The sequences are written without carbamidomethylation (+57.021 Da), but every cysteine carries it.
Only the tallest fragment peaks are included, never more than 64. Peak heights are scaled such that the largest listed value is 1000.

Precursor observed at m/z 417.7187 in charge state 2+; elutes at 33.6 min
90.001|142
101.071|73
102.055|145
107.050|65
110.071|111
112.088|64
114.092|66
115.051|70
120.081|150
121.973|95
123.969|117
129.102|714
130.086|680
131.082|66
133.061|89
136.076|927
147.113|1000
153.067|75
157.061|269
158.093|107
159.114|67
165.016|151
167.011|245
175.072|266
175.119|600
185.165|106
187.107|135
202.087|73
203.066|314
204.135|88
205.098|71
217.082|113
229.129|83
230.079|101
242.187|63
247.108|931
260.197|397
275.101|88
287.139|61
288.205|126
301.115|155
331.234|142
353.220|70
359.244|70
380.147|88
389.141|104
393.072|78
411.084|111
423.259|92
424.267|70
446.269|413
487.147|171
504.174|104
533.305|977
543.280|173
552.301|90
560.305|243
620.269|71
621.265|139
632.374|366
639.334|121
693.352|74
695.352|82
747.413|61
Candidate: SDVSSIAR (99%)
Chemical formula: C33H59N11O14 | Share of listed intensity explained: 25% | Source protein: Diphosphomevalonate decarboxylase (MPPD_Bm, A5A7A2) | Species: Bombyx mori
Peak labels: 112.088 is immonium R-17; 158.093 is y1-17; 175.072 is a2; 175.119 is y1; 203.066 is b2; 229.129 is y2-17; 359.244 is y3; 446.269 is y4; 533.305 is y5; 632.374 is y6

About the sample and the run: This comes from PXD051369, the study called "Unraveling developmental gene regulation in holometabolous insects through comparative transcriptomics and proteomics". The biological source of the sample is Bombyx mori. Experimental condition: material: whole animal; time: egg, freshly laid (white); stage: egg. Digestion was done with trypsin. Instrument: Orbitrap Exploris 480, HCD.